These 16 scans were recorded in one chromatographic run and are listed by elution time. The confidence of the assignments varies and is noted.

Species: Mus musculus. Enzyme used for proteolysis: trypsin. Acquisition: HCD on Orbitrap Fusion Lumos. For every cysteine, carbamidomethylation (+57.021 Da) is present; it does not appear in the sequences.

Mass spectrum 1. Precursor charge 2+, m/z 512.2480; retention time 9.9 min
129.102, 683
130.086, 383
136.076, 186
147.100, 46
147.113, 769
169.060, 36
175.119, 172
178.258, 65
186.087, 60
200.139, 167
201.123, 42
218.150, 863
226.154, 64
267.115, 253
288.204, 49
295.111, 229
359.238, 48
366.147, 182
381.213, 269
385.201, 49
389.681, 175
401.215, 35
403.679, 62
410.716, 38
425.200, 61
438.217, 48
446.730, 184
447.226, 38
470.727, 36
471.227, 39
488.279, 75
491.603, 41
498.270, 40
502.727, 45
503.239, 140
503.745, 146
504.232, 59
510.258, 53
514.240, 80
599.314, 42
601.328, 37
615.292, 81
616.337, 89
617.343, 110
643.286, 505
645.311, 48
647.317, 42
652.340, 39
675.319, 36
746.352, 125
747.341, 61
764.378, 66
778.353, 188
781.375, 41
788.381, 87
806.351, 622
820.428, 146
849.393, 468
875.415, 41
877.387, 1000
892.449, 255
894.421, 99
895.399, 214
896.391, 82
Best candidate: MPREEYAK, 99%
Elemental formula: C44H70N12O14S
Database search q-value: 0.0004
Precursor neutral mass: 1022.481 Da
What each peak is: y(1)-H2O 129.102 | y(1)-NH3 130.086 | imm(Y) 136.076 | y(1) 147.113 | y(2)-H2O 200.139 | y(2)-NH3 201.123 | y(2) 218.150 | y(3) 381.213 | b(3) 385.201 | b(6)^2 403.679 | y(7)-NH3^2 438.217 | y(7)^2 446.730 | y(4) 510.258 | b(4) 514.240 | a(5) 615.292 | b(5) 643.286 | a(6) 778.353 | b(6) 806.351 | a(7) 849.393 | b(7) 877.387 | y(7) 892.449

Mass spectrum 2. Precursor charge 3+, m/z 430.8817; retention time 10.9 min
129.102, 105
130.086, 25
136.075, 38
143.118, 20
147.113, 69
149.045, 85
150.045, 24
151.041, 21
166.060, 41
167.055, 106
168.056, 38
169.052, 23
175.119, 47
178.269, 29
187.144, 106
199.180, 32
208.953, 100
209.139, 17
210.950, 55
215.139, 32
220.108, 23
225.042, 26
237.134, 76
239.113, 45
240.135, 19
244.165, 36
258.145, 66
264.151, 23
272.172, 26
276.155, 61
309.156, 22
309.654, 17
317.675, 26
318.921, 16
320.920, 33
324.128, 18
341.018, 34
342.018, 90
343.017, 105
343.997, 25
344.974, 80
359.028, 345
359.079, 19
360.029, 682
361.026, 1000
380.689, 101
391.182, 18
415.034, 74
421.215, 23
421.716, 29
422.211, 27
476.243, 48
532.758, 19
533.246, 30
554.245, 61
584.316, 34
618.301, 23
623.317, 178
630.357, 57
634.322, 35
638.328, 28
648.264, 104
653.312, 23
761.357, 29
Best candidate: ITHTGQVYDEK, 90%
Elemental formula: C56H87N15O20
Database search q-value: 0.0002
Precursor neutral mass: 1289.623 Da
What each peak is: y(1)-H2O 129.102 | y(1)-NH3 130.086 | imm(Y) 136.075 | y(1) 147.113 | a(2) 187.144 | b(2) 215.139 | y(2)-H2O 258.145 | y(2) 276.155 | y(3) 391.182 | y(4) 554.245 | b(6) 638.328 | y(5) 653.312

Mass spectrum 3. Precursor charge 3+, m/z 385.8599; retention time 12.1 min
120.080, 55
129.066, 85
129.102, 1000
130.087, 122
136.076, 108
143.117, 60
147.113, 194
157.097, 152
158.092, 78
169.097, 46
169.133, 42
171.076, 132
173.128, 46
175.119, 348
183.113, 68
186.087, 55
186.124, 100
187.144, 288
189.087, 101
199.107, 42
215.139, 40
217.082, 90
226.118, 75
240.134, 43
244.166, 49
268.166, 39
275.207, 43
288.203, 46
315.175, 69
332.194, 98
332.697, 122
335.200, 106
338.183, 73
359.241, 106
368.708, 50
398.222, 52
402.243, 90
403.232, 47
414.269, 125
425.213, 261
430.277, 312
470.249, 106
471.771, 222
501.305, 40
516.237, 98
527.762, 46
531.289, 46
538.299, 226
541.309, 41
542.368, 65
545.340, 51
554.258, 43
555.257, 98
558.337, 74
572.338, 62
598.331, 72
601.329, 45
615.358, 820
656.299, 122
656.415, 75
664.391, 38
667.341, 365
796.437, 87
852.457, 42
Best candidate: TDSGKEISYR, 99%
Elemental formula: C48H78N14O19
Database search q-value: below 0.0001
Precursor neutral mass: 1154.558 Da
What each peak is: imm(Y) 136.076 | y(1)-NH3 158.092 | y(1) 175.119 | a(2) 189.087 | b(2) 217.082 | y(2) 338.183 | y(6)^2 398.222 | y(3) 425.213 | y(8)^2 470.249 | y(9)^2 527.762 | y(4) 538.299 | y(5) 667.341 | y(7) 852.457

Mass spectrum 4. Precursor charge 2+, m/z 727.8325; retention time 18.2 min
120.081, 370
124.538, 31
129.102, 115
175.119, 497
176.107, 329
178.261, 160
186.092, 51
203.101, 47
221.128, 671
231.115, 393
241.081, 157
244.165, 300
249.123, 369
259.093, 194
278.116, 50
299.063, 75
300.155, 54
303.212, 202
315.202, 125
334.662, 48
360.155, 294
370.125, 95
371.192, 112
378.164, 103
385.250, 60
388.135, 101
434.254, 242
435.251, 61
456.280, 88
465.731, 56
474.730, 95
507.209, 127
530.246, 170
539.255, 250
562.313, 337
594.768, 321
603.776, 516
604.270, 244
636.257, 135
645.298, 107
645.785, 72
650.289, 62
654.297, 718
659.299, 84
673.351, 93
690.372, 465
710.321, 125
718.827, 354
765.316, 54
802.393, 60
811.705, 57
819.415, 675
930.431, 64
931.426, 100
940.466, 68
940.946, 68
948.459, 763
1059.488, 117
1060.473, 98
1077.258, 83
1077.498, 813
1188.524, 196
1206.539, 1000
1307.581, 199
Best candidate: FTEEEEQQMKR, 99%
Elemental formula: C60H95N17O23S
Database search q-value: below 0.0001
Precursor neutral mass: 1453.650 Da
What each peak is: imm(F) 120.081 | y(1) 175.119 | a(2) 221.128 | b(2)-H2O 231.115 | internal EE-H2O 241.081 | b(2) 249.123 | internal EE 259.093 | y(2) 303.212 | b(3)-H2O 360.155 | internal EEE-H2O 370.125 | b(3) 378.164 | internal EEE 388.135 | y(3) 434.254 | y(7)-H2O^2 465.731 | y(7)^2 474.730 | b(4) 507.209 | y(8)-H2O^2 530.246 | y(8)^2 539.255 | y(4) 562.313 | y(9)-H2O^2 594.768 | y(9)^2 603.776 | b(5) 636.257 | y(10)-H2O^2 645.298 | y(10)-NH3^2 645.785 | y(10)^2 654.297 | y(5)-NH3 673.351 | y(5) 690.372 | p-H2O^2 718.827 | y(6)-NH3 802.393 | y(6) 819.415 | y(7)-NH3 931.426 | y(7) 948.459 | y(8)-H2O 1059.488 | y(8)-NH3 1060.473 | y(8) 1077.498 | y(9)-H2O 1188.524 | y(9) 1206.539 | y(10) 1307.581

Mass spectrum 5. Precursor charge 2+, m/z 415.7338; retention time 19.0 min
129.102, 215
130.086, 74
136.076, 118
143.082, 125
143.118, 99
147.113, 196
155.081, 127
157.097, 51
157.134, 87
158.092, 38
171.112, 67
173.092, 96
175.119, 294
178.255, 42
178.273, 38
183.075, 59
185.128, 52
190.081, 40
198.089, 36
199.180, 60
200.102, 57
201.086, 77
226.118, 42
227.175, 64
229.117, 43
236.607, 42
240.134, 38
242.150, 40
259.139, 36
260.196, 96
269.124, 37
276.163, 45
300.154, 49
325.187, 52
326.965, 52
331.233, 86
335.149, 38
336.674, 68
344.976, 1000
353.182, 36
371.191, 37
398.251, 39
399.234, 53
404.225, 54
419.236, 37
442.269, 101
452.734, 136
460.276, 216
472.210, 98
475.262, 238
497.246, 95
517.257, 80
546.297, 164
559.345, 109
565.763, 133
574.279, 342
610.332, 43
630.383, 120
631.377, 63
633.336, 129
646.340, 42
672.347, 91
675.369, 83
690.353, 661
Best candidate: EAAVEALK, 99%
Elemental formula: C36H63N9O13
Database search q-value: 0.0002
Precursor neutral mass: 829.453 Da
What each peak is: y(1)-H2O 129.102 | y(1)-NH3 130.086 | y(1) 147.113 | a(2) 173.092 | b(2)-H2O 183.075 | b(2) 201.086 | y(2) 260.196 | y(3) 331.233 | b(4)-H2O 353.182 | b(4) 371.191 | y(4)-H2O 442.269 | y(4) 460.276 | y(5) 559.345 | y(6) 630.383

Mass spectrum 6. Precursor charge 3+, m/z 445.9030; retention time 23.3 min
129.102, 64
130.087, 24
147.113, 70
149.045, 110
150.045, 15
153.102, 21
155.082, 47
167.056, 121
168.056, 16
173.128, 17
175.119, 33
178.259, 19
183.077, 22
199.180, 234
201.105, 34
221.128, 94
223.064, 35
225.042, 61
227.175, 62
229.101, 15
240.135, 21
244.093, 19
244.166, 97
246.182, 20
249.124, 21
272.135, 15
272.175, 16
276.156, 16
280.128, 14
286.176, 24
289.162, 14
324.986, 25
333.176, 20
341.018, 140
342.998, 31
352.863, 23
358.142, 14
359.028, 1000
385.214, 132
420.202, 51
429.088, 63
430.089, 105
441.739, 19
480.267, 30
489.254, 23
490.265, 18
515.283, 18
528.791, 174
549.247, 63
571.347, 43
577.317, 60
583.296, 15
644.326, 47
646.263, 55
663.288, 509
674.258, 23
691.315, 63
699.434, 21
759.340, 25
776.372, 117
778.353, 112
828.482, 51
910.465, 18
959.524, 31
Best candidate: ILNSFSVM[Oxidation]PSPK, 45%
Precursor neutral mass: 1334.687 Da
What each peak is: y(1)-H2O 129.102 | y(1)-NH3 130.087 | y(1) 147.113 | a(2) 199.180 | b(2) 227.175 | y(2) 244.166

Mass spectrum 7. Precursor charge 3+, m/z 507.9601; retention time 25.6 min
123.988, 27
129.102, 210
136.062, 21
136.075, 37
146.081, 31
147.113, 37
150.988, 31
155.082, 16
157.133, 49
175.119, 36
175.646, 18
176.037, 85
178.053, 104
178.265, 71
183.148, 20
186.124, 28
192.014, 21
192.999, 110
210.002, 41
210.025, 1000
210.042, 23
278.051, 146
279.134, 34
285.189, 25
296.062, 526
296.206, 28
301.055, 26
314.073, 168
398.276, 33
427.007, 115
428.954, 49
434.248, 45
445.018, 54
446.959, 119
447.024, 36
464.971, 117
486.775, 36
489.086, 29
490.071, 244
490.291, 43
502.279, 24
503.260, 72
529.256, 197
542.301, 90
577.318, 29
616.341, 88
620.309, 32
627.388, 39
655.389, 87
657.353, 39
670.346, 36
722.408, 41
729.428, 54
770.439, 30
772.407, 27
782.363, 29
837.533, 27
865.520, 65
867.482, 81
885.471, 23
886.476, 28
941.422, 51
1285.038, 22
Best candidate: RIGTNLPLKPCPR, 90%
Elemental formula: C66H116N22O17S
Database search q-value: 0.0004
Precursor neutral mass: 1520.858 Da
What each peak is: y(1) 175.119 | y(7)^2 434.248 | p-NH3^3 502.279 | y(4) 529.256 | b(5) 542.301 | b(6) 655.389 | y(5) 657.353 | y(6) 770.439 | a(8) 837.533 | b(8) 865.520 | y(7) 867.482

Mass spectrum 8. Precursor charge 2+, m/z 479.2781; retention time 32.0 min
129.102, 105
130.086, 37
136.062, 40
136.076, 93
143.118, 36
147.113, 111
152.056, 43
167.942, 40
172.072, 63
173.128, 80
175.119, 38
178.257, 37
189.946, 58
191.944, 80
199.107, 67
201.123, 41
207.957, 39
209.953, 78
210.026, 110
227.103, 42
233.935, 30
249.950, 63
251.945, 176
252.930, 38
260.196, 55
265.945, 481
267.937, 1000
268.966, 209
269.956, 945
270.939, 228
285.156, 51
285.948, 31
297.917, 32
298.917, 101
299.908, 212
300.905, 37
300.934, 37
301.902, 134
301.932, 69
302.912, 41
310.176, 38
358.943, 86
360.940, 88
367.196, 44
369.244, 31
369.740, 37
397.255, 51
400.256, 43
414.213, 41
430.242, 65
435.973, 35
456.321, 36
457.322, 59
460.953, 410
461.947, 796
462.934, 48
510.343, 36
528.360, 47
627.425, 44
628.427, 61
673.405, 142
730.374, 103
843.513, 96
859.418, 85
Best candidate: NGIYLHLK, 90%
Elemental formula: C45H72N12O11
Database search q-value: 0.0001
Precursor neutral mass: 956.542 Da
What each peak is: y(1)-H2O 129.102 | y(1)-NH3 130.086 | imm(Y) 136.076 | y(1) 147.113 | b(2) 172.072 | y(2) 260.196 | b(3) 285.156 | y(3) 397.255 | y(4) 510.343 | y(5) 673.405 | y(7) 843.513

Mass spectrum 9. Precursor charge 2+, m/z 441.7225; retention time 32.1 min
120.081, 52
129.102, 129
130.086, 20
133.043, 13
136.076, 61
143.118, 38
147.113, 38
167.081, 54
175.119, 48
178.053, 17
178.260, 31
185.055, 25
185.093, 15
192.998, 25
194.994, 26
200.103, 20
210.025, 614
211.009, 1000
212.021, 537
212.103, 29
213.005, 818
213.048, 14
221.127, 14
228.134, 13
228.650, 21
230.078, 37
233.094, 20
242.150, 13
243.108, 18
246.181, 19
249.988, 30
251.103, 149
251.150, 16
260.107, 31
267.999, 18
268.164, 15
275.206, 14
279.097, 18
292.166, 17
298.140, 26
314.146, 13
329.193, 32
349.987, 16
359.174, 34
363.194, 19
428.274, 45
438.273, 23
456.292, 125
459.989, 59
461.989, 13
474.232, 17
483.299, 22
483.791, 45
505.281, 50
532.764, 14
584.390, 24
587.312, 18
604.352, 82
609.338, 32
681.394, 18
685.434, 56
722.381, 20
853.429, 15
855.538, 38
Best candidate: DYVCVVK, 90%
Elemental formula: C39H63N9O12S
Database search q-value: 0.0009
Precursor neutral mass: 881.430 Da
What each peak is: y(1)-H2O 129.102 | y(1)-NH3 130.086 | imm(C(cam)) 133.043 | imm(Y) 136.076 | y(1) 147.113 | y(2) 246.181 | a(2) 251.103 | b(2) 279.097 | y(4) 505.281 | y(5) 604.352

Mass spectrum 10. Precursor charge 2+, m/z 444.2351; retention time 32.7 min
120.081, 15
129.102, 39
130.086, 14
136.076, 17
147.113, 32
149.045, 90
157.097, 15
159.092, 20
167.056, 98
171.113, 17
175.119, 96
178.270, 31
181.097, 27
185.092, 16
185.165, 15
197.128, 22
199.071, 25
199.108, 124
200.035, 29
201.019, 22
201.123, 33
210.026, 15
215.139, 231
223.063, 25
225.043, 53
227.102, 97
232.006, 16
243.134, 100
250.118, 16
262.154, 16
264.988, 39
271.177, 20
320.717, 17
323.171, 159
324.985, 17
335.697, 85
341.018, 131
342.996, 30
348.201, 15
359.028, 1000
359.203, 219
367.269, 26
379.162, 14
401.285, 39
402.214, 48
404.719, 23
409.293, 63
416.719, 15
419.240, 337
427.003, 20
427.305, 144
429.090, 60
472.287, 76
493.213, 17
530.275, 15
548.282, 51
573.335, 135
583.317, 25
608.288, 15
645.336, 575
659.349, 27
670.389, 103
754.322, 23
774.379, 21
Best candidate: IEPEPFR, 99%
Elemental formula: C41H62N10O12
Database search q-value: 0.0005
Precursor neutral mass: 886.456 Da
What each peak is: imm(F) 120.081 | y(1) 175.119 | a(2) 215.139 | b(2) 243.134 | y(5)^2 323.171 | y(3)-NH3 402.214 | y(3) 419.240 | y(4)-H2O 530.275 | y(4) 548.282 | y(5) 645.336 | y(6) 774.379

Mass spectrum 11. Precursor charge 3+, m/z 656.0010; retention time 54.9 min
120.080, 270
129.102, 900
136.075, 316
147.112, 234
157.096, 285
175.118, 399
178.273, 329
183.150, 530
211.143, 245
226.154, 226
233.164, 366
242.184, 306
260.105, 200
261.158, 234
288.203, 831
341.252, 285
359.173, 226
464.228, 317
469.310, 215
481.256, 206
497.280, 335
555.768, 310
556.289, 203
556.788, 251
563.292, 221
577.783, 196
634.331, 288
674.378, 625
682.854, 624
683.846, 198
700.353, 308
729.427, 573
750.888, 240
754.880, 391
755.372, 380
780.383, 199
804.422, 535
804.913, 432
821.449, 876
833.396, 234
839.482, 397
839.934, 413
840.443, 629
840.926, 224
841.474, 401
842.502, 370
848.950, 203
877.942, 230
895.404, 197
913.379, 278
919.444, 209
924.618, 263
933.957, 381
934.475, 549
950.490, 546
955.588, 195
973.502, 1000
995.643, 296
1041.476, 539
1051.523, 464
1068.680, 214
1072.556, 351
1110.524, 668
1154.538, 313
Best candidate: VGMAVGSPLLKDNVCYSR, 99%
Elemental formula: C84H140N24O26S2
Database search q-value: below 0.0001
Precursor neutral mass: 1964.981 Da
What each peak is: a(2) 129.102 | imm(Y) 136.075 | b(2) 157.096 | y(1) 175.118 | internal GMA 260.105 | b(4) 359.173 | y(9)^2 577.783 | y(10)^2 634.331 | y(11)^2 682.854 | y(13)^2 754.880 | y(14)^2 804.422 | y(15)^2 839.934 | y(7) 913.379 | y(17)^2 933.957 | y(8) 1041.476
Another precursor seems to contribute: TTCEFTGDILR/2 at m/z 656.81, with y(2) 288.203 | y(6) 674.378 | y(7) 821.449 | y(8) 950.490 | y(9) 1110.524

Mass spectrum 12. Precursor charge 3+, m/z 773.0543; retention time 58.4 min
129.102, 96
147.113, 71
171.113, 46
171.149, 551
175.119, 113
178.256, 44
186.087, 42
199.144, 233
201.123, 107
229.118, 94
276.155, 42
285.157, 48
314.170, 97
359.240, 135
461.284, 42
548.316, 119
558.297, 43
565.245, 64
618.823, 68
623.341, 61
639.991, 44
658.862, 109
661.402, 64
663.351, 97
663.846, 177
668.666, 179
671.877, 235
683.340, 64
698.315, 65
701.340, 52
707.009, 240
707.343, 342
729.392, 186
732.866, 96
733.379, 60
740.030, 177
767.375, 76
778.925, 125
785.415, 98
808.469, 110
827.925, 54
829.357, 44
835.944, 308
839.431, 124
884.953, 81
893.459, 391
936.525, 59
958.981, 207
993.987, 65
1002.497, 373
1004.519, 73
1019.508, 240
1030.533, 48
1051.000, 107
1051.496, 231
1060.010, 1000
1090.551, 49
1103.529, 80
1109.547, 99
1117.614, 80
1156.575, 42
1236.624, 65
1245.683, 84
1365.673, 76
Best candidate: VVDSMDNVDKVVQEREDALR, 99%
Elemental formula: C95H161N29O36S
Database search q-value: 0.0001
Precursor neutral mass: 2316.141 Da
What each peak is: a(2) 171.149 | y(1) 175.119 | b(2) 199.144 | b(3) 314.170 | y(3) 359.240 | y(9)^2 558.297 | y(17)^3 668.666 | y(11)^2 671.877 | y(18)^3 707.009 | y(18)^3 iso1 707.343 | y(12)^2 729.392 | y(19)^3 740.030 | p-NH3^3 767.375 | y(13)^2 778.925 | y(14)^2 835.944 | y(15)-NH3^2 884.953 | y(15)^2 893.459 | y(16)^2 958.981 | y(17)-NH3^2 993.987 | y(17)^2 1002.497 | y(18)-H2O^2 1051.000 | y(18)-NH3^2 1051.496 | y(18)^2 1060.010 | y(19)^2 1109.547

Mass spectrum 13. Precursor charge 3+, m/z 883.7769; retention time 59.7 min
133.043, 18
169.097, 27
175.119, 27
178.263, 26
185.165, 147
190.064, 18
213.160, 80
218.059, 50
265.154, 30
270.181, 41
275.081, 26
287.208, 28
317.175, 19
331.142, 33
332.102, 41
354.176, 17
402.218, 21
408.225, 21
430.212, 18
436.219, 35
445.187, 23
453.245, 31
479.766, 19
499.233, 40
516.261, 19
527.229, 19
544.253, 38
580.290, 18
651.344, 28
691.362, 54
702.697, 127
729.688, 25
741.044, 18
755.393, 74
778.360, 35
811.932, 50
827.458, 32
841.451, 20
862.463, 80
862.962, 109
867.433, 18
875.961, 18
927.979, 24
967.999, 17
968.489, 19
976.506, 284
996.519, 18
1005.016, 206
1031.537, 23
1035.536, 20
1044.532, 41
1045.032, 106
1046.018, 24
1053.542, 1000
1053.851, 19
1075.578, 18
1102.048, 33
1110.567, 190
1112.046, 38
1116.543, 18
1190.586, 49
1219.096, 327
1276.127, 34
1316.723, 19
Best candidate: VLGCNPGPMTLQGTNTYLVGTGSRR, 99%
Elemental formula: C111H185N35O36S2
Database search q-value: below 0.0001
Precursor neutral mass: 2648.309 Da
What each peak is: imm(C(cam)) 133.043 | y(1) 175.119 | a(2) 185.165 | internal GC-CO 190.064 | b(2) 213.160 | internal GC 218.059 | b(3) 270.181 | internal CN 275.081 | y(6)^2 317.175 | internal LGC 331.142 | internal GCN 332.102 | a(4) 402.218 | b(4) 430.212 | internal LGCN 445.187 | a(5) 516.261 | b(5)-NH3 527.229 | b(5) 544.253 | y(13)^2 691.362 | y(14)^2 755.393 | b(8)-NH3 778.360 | y(15)^2 811.932 | y(16)^2 862.463 | y(16)^2 iso1 862.962 | y(17)^2 927.979 | y(18)-NH3^2 967.999 | y(18)^2 976.506 | y(19)^2 1005.016 | y(20)-H2O^2 1044.532 | y(20)-NH3^2 1045.032 | y(20)^2 1053.542 | y(21)-NH3^2 1102.048 | y(21)^2 1110.567 | y(22)^2 1190.586 | y(23)^2 1219.096

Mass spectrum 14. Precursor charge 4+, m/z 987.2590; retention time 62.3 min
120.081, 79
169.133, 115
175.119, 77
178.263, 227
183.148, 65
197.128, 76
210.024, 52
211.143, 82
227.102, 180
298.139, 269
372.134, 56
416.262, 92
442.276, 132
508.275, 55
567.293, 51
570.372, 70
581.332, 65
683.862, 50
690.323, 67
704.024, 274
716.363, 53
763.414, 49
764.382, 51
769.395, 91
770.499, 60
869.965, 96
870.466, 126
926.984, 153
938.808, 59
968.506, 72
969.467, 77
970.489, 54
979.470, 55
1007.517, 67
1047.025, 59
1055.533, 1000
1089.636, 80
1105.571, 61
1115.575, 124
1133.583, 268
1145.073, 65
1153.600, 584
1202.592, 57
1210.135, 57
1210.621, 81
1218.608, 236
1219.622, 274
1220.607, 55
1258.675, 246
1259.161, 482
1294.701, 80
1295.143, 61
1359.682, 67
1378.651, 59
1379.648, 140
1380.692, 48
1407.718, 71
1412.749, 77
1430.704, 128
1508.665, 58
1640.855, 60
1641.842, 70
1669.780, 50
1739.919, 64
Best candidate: ELEKVTGTQFPEAPLPVPCNPNDVSHGYVTVKPGIR, 90%
Elemental formula: C176H277N47O54S
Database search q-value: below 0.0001
Precursor neutral mass: 3945.007 Da
What each peak is: imm(F) 120.081 | internal PV-CO 169.133 | y(1) 175.119 | internal PL-CO 183.148 | internal PV 197.128 | internal PL 211.143 | internal PE 227.102 | internal PEA 298.139 | internal PCN 372.134 | y(4) 442.276 | internal PEAPL 508.275 | b(10)^2 567.293 | y(5) 570.372 | b(5)-H2O 581.332 | y(19)^3 704.024 | b(14)^2 764.382 | y(21)^3 769.395 | y(7) 770.499 | y(16)^2 869.965 | y(16)^2 iso1 870.466 | y(17)^2 926.984 | b(9)-H2O 968.506 | y(19)-NH3^2 1047.025 | y(19)^2 1055.533 | y(10) 1089.636 | b(10)-H2O 1115.575 | b(10) 1133.583 | y(21)-NH3^2 1145.073 | y(21)^2 1153.600 | y(22)^2 1210.135 | y(23)^2 1258.675 | b(12) 1359.682 | b(13) 1430.704 | b(15) 1640.855 | y(15) 1641.842

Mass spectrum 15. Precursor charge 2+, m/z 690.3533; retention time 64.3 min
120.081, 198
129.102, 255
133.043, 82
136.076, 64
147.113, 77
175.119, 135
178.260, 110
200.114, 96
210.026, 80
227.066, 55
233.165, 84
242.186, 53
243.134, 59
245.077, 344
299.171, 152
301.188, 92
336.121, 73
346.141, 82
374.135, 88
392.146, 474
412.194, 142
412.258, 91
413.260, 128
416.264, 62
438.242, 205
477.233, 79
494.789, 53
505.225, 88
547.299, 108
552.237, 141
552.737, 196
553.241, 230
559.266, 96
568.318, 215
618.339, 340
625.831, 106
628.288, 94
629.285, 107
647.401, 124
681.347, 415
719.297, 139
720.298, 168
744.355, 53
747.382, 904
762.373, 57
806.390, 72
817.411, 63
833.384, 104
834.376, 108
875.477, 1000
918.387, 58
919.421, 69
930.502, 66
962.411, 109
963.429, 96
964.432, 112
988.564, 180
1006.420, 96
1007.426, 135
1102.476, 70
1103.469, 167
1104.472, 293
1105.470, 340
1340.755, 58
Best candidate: EDFIKEAMQIR, 99%
Elemental formula: C60H98N16O19S
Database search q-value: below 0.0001
Precursor neutral mass: 1378.692 Da
What each peak is: imm(F) 120.081 | y(1) 175.119 | b(2)-H2O 227.066 | internal IK 242.186 | b(2) 245.077 | b(3)-H2O 374.135 | b(3) 392.146 | y(3) 416.264 | y(7)^2 438.242 | a(4) 477.233 | y(8)^2 494.789 | b(4) 505.225 | y(4) 547.299 | y(9)^2 568.318 | y(5) 618.339 | y(10)^2 625.831 | p-H2O^2 681.347 | b(6)-H2O 744.355 | y(6) 747.382 | b(6) 762.373 | y(7) 875.477 | y(8) 988.564

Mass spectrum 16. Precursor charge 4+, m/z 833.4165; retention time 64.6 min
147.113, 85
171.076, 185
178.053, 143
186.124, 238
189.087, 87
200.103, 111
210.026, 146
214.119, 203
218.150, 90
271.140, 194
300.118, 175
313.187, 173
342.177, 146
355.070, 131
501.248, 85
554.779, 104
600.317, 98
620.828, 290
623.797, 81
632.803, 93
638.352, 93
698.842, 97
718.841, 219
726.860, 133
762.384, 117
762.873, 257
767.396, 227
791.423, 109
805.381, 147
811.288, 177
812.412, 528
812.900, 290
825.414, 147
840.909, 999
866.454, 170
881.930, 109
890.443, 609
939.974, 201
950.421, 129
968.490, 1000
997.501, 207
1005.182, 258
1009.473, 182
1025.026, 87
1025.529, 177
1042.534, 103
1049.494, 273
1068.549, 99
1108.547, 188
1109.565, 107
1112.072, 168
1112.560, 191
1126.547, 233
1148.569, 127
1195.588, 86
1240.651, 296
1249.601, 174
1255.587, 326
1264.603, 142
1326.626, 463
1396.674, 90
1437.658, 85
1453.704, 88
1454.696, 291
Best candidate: STEPCAHLLVSSIGVVGTAEQNRTHSASFFK, 90%
Elemental formula: C144H228N42O47S
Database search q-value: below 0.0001
Precursor neutral mass: 3329.637 Da
What each peak is: y(1) 147.113 | b(2)-H2O 171.076 | b(2) 189.087 | b(3)-H2O 300.118 | internal GVVG 313.187 | b(10)^2 554.779 | b(12)-H2O^2 632.803 | b(14)^2 726.860 | b(15)-H2O^2 767.396 | y(14)^2 812.412 | y(15)^2 840.909 | y(16)-NH3^2 881.930 | y(16)^2 890.443 | y(17)^2 939.974 | y(18)^2 968.490 | y(28)^3 1005.182 | b(9) 1009.473 | y(19)^2 1025.026 | y(19)^2 iso1 1025.529 | y(20)^2 1068.549 | b(10) 1108.547 | y(21)^2 1112.072 | b(11) 1195.588 | b(12)-H2O 1264.603
Another precursor seems to contribute: NVQAEEMVEFSSGLK/2 at m/z 834.40, with b(2) 214.119 | b(3) 342.177 | y(6) 638.352 | y(9) 997.501 | y(10) 1126.547 | y(11) 1255.587 | y(12) 1326.626